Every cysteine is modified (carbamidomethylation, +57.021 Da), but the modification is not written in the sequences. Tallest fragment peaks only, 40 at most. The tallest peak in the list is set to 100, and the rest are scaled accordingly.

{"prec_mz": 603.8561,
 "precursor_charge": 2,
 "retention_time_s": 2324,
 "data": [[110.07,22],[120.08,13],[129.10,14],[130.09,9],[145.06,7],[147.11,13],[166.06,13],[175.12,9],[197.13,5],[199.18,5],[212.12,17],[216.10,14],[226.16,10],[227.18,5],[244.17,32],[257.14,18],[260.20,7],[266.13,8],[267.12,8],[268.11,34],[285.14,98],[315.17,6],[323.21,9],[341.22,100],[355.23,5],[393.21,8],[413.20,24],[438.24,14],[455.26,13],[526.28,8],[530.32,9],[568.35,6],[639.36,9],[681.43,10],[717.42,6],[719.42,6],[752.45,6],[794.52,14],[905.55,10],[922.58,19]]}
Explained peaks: imm H (110.07) | imm F (120.08) | y1-H2O+ (129.10) | y1-NH3+ (130.09) | y1+ (147.11) | int(LL-CO) (199.18) | y2-H2O+ (226.16) | int(LL) (227.18) | y2+ (244.17) | a2+ (257.14) | int(HQ) (266.13) | b2-H2O+ (267.12) | b2+ (285.14) | y3-H2O+ (323.21) | y3+ (341.22) | int(QLL) (355.23) | b3+ (413.20) | y4-NH3+ (438.24) | y4+ (455.26) | b4+ (526.28) | y9++ (530.32) | y5+ (568.35) | b5+ (639.36) | y6+ (681.43) | b6+ (752.45) | y7+ (794.52) | y8-NH3+ (905.55) | y8+ (922.58)
Rank 1: FHQLLLNPPK, very strong, 99%
PTMs: none
Elemental formula: C58H91N15O13
Calculated mass: 1205.6921 Da
Error: +4.6 ppm
Intensity explained: 79%
Bond coverage: 9 of 9
Protein's organism: Homo sapiens
Residues the ladder does not order: none

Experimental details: The specimen is from Homo sapiens. Fragmentation method: HCD.